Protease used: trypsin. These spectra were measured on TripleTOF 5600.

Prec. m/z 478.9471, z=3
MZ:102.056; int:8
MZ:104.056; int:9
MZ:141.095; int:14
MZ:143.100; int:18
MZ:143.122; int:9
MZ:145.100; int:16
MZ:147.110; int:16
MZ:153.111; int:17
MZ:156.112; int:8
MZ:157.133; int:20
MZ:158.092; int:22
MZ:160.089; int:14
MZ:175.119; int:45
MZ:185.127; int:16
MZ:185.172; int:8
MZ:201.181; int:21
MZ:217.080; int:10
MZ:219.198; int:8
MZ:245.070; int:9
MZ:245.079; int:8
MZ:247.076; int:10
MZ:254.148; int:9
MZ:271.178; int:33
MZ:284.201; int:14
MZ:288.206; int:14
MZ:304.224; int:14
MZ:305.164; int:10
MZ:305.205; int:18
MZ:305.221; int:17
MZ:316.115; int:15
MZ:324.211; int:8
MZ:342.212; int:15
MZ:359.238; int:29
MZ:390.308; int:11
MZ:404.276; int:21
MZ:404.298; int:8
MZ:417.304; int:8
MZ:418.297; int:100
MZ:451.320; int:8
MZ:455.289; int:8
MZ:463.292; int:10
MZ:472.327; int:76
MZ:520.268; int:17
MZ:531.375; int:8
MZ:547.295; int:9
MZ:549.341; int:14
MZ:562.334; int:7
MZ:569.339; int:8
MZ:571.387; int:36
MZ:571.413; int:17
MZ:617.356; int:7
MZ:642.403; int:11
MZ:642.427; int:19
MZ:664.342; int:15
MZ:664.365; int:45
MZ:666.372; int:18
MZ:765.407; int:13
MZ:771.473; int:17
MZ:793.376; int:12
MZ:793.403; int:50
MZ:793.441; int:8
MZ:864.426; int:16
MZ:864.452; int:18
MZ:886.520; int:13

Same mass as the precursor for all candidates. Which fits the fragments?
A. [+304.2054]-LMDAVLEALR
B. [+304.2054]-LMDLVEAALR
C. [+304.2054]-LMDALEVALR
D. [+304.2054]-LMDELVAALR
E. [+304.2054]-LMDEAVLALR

E; [+304.2054]-LMDEAVLALR. b and y ions matched to peaks: 7 for A, 7 for B, 7 for C, 9 for D and 12 for E.

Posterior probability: 99%
Identified fragments:
ion	m/z
b1+	418.297
y4+	472.327
b4+	793.403
y1+	175.119
b3+	664.365
y5+	571.387
y2-NH3+	271.178
y3+	359.238
y1-NH3+	158.092
internal LA-CO	157.133
y6+	642.427
b5+	864.452
y7+	771.473
internal LA	185.127
internal DEA	316.115
y3-NH3+	342.212
y2+	288.206
b2+	549.341
a4+	765.407
a1+	390.308
internal DE-CO	217.080
internal MD	247.076
y4-NH3+	455.289
immonium E	102.056
internal DE	245.079